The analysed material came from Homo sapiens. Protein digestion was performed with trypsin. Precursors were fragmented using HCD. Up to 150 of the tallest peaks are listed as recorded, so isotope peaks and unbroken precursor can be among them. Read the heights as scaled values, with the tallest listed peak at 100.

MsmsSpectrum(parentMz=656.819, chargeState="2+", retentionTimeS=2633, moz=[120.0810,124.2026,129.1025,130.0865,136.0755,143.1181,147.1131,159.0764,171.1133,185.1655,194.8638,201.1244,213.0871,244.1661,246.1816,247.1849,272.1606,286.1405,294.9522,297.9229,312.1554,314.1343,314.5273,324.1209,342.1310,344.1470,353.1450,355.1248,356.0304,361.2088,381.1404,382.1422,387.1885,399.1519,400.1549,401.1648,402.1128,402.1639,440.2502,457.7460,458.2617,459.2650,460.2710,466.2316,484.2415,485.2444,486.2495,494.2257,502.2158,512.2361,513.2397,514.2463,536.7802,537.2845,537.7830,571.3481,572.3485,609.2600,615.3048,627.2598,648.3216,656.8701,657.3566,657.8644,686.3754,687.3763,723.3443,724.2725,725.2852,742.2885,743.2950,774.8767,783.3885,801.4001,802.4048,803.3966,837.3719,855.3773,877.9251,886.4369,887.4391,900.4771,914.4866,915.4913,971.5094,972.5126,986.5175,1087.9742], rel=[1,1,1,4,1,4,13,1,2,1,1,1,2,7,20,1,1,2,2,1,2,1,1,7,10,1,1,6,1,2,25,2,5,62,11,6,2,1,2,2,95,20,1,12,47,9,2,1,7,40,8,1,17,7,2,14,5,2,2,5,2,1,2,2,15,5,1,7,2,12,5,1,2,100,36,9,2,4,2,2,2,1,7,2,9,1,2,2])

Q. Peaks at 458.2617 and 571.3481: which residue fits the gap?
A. The match is leucine or isoleucine (L/I): gap 113.0864, residue mass 113.0841.

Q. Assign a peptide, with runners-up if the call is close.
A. [Gln->pyro-Glu]-QETGIDDIPDVK
Est. probability: 0.99
Next best: n/a

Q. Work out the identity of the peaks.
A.
y1-H2O: 129.1025
y1-NH3: 130.0865
internal GI-CO: 143.1181
y1: 147.1131
internal TG: 159.0764
internal GI: 171.1133
a2: 213.0871
y2: 246.1816
y2 M+1: 247.1849
internal TGI: 272.1606
internal GID: 286.1405
internal PDV: 312.1554
a3: 314.1343
b3-H2O: 324.1209
b3: 342.1310
internal IDD: 344.1470
y3: 361.2088
b4-H2O: 381.1404
b4-H2O M+1: 382.1422
internal TGID: 387.1885
b4: 399.1519
b4 M+1: 400.1549
internal GIDD: 401.1648
y4-H2O: 440.2502
y8^2: 457.7460
y4: 458.2617
y4 M+1: 459.2650
y4 M+2: 460.2710
a5: 484.2415
a5 M+1: 485.2444
a5 M+2: 486.2495
b5-H2O: 494.2257
b5: 512.2361
b5 M+1: 513.2397
b5 M+2: 514.2463
y10^2: 536.7802
y10^2 M+1: 537.2845
y10^2 M+2: 537.7830
y5: 571.3481
y5 M+1: 572.3485
b6: 627.2598
y6: 686.3754
y6 M+1: 687.3763
b7: 742.2885
b7 M+1: 743.2950
y7-H2O: 783.3885
y7: 801.4001
y7 M+1: 802.4048
b8-H2O: 837.3719
b8: 855.3773
y8: 914.4866
y8 M+1: 915.4913
y9: 971.5094
y9 M+1: 972.5126

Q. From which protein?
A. Volume-regulated anion channel subunit LRRC8C (LRRC8C, Q8TDW0), residues 356 to 367.

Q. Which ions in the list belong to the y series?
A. y1, y2, y3, y4, y5, y6, y7, y8, y9 and y10.

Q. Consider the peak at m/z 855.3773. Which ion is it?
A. m/z: 855.3773 | Ion: b8 | Description: the first 8 residues (QETGIDDI), charge 1+

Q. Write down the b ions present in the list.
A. b3, b4, b5, b6, b7 and b8.